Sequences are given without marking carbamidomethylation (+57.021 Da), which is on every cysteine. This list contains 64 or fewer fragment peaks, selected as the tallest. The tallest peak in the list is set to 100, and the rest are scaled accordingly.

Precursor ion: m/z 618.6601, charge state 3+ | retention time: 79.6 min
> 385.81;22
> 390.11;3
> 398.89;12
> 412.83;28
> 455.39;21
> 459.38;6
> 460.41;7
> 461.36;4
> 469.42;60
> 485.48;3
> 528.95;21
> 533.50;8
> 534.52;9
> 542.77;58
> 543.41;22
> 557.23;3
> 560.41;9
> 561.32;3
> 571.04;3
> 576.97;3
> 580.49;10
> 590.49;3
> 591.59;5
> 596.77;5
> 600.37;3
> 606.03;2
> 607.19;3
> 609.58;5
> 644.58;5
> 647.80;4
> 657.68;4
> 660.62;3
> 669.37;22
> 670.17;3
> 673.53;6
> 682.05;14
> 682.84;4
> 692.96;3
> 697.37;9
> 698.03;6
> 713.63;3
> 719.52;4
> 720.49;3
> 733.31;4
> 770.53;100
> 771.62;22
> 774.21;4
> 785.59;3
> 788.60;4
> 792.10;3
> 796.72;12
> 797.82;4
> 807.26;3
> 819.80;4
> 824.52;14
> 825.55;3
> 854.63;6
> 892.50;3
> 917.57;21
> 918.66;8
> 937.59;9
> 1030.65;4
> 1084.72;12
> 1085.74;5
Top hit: DFNRPGHLFPLVAQDK, very high, 99%
Monoisotopic mass: 1852.9584 Da | Error: +0.0 ppm | Share of listed intensity explained: 68% | Bonds covered: 10 of 15 | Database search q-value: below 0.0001 | Protein match: Riboflavin biosynthesis protein RibBA (ribBA, Q99TA0) | Residues: 119-134 | Species: Staphylococcus aureus | Measured neutral mass: 1852.958 Da
Ions assigned:
770.53 y7
469.42 b8^2+
542.77 b9^2+
412.83 b7^2+
669.37 b6-H2O
385.81 y7^2+
771.62 y7 isotope
917.57 y8
824.52 b7
1084.72 b9
796.72 y14^2+
580.49 y15^3+
697.37 b12^2+
937.59 b8
560.41 y5
533.50 b4
918.66 y8 isotope
459.38 y8^2+
673.53 y6
854.63 b15^2+
591.59 b10^2+
1085.74 b9 isotope
1030.65 y9
825.55 b7 isotope
561.32 y5 isotope

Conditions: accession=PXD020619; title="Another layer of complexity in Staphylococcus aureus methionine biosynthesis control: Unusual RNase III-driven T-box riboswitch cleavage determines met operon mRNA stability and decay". Taxonomy: Staphylococcus aureus subsp. aureus str. Newman. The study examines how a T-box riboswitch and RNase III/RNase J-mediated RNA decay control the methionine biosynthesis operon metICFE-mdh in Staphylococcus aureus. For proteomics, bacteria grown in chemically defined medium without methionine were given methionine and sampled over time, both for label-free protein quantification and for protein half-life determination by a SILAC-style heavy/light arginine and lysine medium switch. Conditions of this sample: strain: Newman; material: cells; medium: chemically defined medium without methionine; treatment: methionine addition after methionine deprivation; dose: 10 mM methionine; time: 60 min after methionine addition; method: Orbitrap Elite, label-free. The digestion used trypsin. Fragmentation type: CID. Fragment tolerance: 0.5 m/z.